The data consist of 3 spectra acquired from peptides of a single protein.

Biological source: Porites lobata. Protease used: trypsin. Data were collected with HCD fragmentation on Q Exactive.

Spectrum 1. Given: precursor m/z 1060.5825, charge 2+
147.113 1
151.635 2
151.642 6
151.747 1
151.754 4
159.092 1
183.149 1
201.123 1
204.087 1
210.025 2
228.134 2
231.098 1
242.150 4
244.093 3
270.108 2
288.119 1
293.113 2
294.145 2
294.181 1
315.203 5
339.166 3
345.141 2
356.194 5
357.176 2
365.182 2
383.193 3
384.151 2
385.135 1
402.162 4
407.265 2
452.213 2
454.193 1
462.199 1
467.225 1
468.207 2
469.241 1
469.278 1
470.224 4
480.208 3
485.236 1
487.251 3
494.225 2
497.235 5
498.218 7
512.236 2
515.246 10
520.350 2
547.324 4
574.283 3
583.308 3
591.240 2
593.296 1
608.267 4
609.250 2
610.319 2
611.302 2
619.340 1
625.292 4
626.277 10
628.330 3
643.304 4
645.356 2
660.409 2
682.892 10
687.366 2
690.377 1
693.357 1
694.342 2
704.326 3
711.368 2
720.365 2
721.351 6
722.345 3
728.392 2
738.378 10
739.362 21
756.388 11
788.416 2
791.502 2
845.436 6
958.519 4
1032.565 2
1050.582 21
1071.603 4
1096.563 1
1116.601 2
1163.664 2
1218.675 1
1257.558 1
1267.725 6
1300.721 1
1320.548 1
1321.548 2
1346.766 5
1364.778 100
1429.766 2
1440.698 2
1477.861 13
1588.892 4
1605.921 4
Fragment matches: 147.113 is y1; 315.203 is y3; 574.283 is y6; 687.366 is y7; 788.416 is y8; 845.436 is y9; 958.519 is y10; 1071.603 is y11; 1267.725 is y13; 1364.778 is y14; 682.892 is y14^2; 1477.861 is y15; 1605.921 is y16; 288.119 is b3; 402.162 is b4; 515.246 is b5; 643.304 is b6; 756.388 is b7; 201.123 is y2-NH3; 1346.766 is y14-H2O; 1588.892 is y16-NH3; 270.108 is b3-H2O; 384.151 is b4-H2O; 385.135 is b4-NH3; 497.235 is b5-H2O; 498.218 is b5-NH3; 625.292 is b6-H2O; 626.277 is b6-NH3; 738.378 is b7-H2O; 739.362 is b7-NH3; 487.251 is a5; 728.392 is a7; 228.134 is internal NL; 231.098 is internal TE; 242.150 is internal LQ; 244.093 is internal EN; 294.181 is internal PPV; 339.166 is internal ENL-H2O; 345.141 is internal TEN; 356.194 is internal NLQ; 357.176 is internal ENL; 407.265 is internal LPPV; 469.278 is internal NLQL; 485.236 is internal ENLQ; 520.350 is internal PPVLL
Candidate: GTENLQLPPVLLGTLGSDPAK (prob. 95%)

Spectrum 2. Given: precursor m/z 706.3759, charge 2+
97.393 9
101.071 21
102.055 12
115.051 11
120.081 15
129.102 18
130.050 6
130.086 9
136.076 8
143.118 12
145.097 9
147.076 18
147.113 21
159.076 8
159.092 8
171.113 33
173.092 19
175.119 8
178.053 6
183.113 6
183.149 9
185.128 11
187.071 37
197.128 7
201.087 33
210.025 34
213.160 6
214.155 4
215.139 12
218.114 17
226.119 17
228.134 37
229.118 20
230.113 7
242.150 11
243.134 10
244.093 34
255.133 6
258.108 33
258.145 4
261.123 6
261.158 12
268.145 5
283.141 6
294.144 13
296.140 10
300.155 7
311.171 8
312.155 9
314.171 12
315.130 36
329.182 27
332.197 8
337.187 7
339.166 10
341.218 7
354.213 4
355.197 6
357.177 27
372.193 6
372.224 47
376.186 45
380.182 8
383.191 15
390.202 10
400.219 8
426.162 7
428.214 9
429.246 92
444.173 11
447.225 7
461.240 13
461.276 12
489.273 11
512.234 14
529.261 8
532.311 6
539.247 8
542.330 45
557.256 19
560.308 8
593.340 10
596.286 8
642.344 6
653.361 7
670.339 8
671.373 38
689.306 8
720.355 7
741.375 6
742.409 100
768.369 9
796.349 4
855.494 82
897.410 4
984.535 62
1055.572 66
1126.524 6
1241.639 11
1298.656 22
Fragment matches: 147.113 is y1; 372.224 is y3; 429.246 is y4; 542.330 is y5; 671.373 is y6; 742.409 is y7; 855.494 is y8; 984.535 is y9; 1055.572 is y10; 1241.639 is y12; 1298.656 is y13; 171.113 is b2; 228.134 is b3; 357.177 is b4; 428.214 is b5; 557.256 is b6; 670.339 is b7; 741.375 is b8; 129.102 is y1-H2O; 130.086 is y1-NH3; 258.145 is y2-NH3; 354.213 is y3-H2O; 355.197 is y3-NH3; 653.361 is y6-H2O; 339.166 is b4-H2O; 539.247 is b6-H2O; 143.118 is a2; 329.182 is a4; 400.219 is a5; 529.261 is a6; 642.344 is a7; 115.051 is internal GG; 159.076 is internal GE-CO; 173.092 is internal EA-CO; 185.128 is internal LA; 187.071 is internal GE; 201.087 is internal EA; 215.139 is internal EL-CO; 226.119 is internal PQ; 243.134 is internal EL; 244.093 is internal GGE; 258.108 is internal GEA; 283.141 is internal GPQ; 300.155 is internal ELG; 314.171 is internal AEL; 315.130 is internal GGEA; 101.071 is imm Q; 102.055 is imm E
Candidate: LGGEAELAELGPQK (prob. 99%)

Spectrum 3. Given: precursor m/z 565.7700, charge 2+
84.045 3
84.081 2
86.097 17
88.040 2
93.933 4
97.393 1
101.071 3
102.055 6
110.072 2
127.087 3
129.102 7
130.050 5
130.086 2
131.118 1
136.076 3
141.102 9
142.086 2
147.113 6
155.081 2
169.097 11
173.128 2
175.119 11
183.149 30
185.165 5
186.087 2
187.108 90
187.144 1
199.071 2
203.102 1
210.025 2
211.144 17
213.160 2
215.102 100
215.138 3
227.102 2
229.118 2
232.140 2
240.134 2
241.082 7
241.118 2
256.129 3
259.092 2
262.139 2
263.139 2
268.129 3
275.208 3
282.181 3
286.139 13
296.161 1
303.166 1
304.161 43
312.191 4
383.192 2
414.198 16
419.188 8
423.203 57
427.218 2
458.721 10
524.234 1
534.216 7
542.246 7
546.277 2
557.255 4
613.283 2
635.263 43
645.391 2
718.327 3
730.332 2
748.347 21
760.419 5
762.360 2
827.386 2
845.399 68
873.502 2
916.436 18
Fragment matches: 175.119 is y1; 304.161 is y2; 419.188 is y3; 534.216 is y4; 635.263 is y5; 748.347 is y6; 845.399 is y7; 423.203 is y7^2; 916.436 is y8; 458.721 is y8^2; 215.102 is b2; 286.139 is b3; 383.192 is b4; 730.332 is y6-H2O; 414.198 is y7-H2O^2; 268.129 is b3-H2O; 88.040 is a1; 187.108 is a2; 557.255 is prec-NH3^2; 141.102 is internal AP-CO; 169.097 is internal AP; 183.149 is internal PL-CO; 187.144 is internal LT-CO; 211.144 is internal PL; 215.138 is internal LT; 282.181 is internal APL; 312.191 is internal PLT; 427.218 is internal PLTD; 542.246 is internal PLTDD; 84.045 is imm E-H2O; 86.097 is imm L/I; 102.055 is imm E
Candidate: DVAPLTDDER (prob. 99%)

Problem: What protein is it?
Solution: Peptidase M20 dimerisation domain-containing protein (PLOB_00001864, A0ABN8Q3K1).

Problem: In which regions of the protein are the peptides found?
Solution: LGGEAELAELGPQK (42-55), GTENLQLPPVLLGTLGSDPAK (56-76), DVAPLTDDER (250-259).

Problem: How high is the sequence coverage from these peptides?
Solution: Covered: 45 of 459 residues = 10%.